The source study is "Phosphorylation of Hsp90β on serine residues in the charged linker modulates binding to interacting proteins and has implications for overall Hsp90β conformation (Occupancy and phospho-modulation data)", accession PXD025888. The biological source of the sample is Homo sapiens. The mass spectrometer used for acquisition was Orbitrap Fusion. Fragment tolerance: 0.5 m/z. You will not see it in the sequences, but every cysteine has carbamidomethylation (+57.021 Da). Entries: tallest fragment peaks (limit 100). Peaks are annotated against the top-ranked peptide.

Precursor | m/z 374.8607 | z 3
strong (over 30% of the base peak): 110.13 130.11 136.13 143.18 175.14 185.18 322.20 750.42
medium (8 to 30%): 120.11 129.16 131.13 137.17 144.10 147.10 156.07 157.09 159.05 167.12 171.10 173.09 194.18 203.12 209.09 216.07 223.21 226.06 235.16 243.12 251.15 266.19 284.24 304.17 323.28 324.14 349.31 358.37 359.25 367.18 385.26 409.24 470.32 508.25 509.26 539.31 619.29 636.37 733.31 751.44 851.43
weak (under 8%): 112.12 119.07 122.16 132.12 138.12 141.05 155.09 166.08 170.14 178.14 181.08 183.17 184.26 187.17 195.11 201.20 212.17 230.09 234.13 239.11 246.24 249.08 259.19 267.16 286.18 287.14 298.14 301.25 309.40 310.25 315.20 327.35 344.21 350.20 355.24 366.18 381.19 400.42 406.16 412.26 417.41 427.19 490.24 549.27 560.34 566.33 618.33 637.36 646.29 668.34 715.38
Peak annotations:
immonium H 110.13
a2 143.18
immonium W 159.05
y1-18 167.12
b2 171.10
y1 185.18
b4^2+ 187.17
b5-18^2+ 235.16
y5^3+ 251.15
y2-18 304.17
y2 322.20
b4-18 355.24
y3-18 490.24
y3 508.25
y3 13C 509.26
y4-17 619.29
y4 636.37
y4 13C 637.36
y5 750.42
y5 13C 751.44
y6 851.43
Match: AVTTNQWHR(+10) (confidence 99%)
Mass error: -0.3 ppm
Protein match: SEC23-interacting protein (SEC23IP, Q9Y6Y8)
Position in protein: 373-381
Precursor neutral mass: 1121.560 Da